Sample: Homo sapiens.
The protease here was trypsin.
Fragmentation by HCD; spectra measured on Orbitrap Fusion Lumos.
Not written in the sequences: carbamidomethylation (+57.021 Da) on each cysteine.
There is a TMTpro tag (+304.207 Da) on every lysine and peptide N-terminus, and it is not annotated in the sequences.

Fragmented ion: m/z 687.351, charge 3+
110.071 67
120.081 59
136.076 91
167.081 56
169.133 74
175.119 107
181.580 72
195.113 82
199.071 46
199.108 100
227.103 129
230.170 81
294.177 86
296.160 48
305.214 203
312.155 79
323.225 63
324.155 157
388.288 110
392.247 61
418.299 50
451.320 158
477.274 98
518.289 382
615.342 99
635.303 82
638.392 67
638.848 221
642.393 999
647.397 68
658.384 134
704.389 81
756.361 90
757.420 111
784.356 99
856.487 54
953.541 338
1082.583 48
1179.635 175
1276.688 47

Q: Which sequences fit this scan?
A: SGS(ph)PAPPEPVDPSLGLR
Estimated confidence: 0.99
Other candidates: nothing close

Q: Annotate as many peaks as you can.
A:
- 175.12: y1
- 642.39: y6
- 757.42: y7
- 856.49: y8
- 953.54: y9
- 477.27: y9^2+
- 1082.58: y10
- 1179.64: y11
- 1276.69: y12
- 638.85: y12^2+
- 392.25: b1
- 784.36: b5
- 518.29: b3-98
- 615.34: b4-98
- 756.36: a5
- 195.11: internal PP
- 199.11: internal PE-28
- 227.10: internal PE
- 312.16: internal PVD
- 324.16: internal PPE
- 635.30: internal PPEPVD
- 305.21: intact tag

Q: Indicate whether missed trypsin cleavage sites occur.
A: Zero.

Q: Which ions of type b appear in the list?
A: b1 and b5.

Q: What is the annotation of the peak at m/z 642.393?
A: Identity of m/z 642.393: y6 - the last 6 residues (PSLGLR), charge 1+.

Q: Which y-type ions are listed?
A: y1, y6, y7, y8, y9, y10, y11 and y12.